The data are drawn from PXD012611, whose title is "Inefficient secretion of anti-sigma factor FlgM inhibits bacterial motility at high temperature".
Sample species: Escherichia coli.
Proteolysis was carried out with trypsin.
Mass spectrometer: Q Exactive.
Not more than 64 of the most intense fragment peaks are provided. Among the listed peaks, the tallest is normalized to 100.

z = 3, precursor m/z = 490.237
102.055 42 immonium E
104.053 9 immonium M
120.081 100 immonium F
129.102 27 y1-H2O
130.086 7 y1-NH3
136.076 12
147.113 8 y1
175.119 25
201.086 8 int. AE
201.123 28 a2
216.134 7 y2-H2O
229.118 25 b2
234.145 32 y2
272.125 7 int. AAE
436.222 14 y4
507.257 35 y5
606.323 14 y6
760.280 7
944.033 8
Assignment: VETDFAAEVAAMSK
Conf.: 0.90
Molecular formula: C63H101N15O23S
Calculated mass: 1467.6915 Da
Intensity explained: 87%
Bonds covered: 6 of 13
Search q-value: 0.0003
Protein: Elongation factor Ts (tsf, P0A6P3)
Location: 268-281
Organism: Escherichia coli
Neutral mass: 1467.689 Da
Order not shown by the fragments: V1-E2, T3-E8, A11-M12